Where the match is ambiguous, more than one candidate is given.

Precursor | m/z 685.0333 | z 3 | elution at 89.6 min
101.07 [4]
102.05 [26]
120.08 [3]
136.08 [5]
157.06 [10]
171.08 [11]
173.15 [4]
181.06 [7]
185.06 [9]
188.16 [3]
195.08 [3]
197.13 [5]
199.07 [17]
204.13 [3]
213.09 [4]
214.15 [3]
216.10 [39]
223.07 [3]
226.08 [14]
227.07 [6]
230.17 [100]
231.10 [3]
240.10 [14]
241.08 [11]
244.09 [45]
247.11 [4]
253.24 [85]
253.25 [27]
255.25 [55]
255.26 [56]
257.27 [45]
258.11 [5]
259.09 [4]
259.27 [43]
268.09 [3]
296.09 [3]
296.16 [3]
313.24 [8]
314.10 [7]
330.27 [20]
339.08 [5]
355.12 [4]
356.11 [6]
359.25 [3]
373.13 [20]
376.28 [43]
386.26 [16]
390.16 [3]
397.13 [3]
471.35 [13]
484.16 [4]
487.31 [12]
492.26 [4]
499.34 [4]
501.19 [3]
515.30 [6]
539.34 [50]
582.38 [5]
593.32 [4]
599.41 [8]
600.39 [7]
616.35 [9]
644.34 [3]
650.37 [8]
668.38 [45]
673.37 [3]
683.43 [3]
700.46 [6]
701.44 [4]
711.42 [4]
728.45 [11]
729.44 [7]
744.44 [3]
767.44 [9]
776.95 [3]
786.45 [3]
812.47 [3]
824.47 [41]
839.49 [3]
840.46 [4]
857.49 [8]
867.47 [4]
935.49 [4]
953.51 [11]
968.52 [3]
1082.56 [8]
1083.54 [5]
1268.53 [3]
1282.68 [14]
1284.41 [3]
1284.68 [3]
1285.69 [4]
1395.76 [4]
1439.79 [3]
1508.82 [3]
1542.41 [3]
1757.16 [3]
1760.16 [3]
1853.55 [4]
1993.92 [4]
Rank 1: NEEQLK[TMT6plex]EEGVEYK[TMT6plex]
Match probability: 0.99
Also possible: none in contention
Mods: a TMT 6/10/11-plex tag on K6 and a TMT 6/10/11-plex tag on K13
Monoisotopic mass: 2052.0781 Da
Error: -0.0 ppm
Matched intensity: 46%
Cleavages seen: 10 of 12
Ion assignments: {"230.17": "intact tag", "539.34": "y2", "668.38": "y3", "244.09": "b2", "376.28": "y1", "824.47": "y5", "216.10": "a2", "102.05": "immonium E", "373.13": "b3", "226.08": "b2-H2O", "728.45": "int(EQLK[TMT6plex])", "953.51": "y6", "616.35": "int(K[TMT6plex]EE)", "767.44": "y4", "599.41": "int(QLK[TMT6plex])", "650.37": "y3-H2O", "1082.56": "y7", "600.39": "int(LK[TMT6plex]E)", "729.44": "int(LK[TMT6plex]EE)", "356.11": "b3-NH3", "227.07": "b2-NH3", "582.38": "int(LK[TMT6plex]E-H2O)", "1083.54": "b7-NH3", "136.08": "immonium Y", "101.07": "immonium Q", "484.16": "b4-NH3", "355.12": "b3-H2O", "776.95": "y9^2", "501.19": "b4", "359.25": "y1-NH3", "673.37": "int(K[TMT6plex]EEG)"}

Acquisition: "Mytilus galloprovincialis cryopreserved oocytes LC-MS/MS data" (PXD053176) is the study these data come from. The material is from Mytilus galloprovincialis. Sample conditions: material: oocytes; multiplexed conditions: seawater control, DMSO 1.5 M, ethylene glycol 1.5 M, each cryoprotectant with flash freezing or monitored slow freezing; fraction: 1. Proteolysis was carried out with trypsin. The mass spectrometer used for acquisition was LTQ Orbitrap Elite.